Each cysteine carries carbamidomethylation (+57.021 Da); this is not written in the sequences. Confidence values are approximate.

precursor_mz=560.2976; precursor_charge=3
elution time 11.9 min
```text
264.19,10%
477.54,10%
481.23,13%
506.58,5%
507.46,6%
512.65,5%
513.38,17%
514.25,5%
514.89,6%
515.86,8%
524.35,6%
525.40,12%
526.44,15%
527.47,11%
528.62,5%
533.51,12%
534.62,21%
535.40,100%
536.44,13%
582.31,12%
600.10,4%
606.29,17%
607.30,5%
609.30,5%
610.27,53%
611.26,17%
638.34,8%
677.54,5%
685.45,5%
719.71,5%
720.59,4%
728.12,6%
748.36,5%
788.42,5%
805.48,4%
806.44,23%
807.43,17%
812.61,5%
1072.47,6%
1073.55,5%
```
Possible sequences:
* GR(+10.01)QEEPR(+10.01)PAPTGTPR(+10.01) | favoured, 80%
* other | outside chance, 20%
Measured neutral mass: 1677.871 Da
Interpreted peaks:
264.19 y2-H2O
481.23 b4
524.35 y5-NH3
526.44 y10-H2O²⁺
535.40 y10²⁺
582.31 a5
600.10 y11²⁺
610.27 b5
611.26 b5 13C
638.34 y6
788.42 y8-H2O
806.44 y8

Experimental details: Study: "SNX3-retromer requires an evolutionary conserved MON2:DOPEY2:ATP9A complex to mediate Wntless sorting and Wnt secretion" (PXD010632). The sample is from Homo sapiens. Experimental condition: strain: RPE-1; material: cell lysate; extract: GFP nanotrap immunoprecipitation; silac channels: GFP (light), GFP-SNX3 (medium), GFP-SNX12 (heavy). Proteins were subjected to digestion with trypsin. Instrument = LTQ Orbitrap Velos; fragmentation = CID. Fragments were measured at unit resolution, so match them within 0.5 m/z.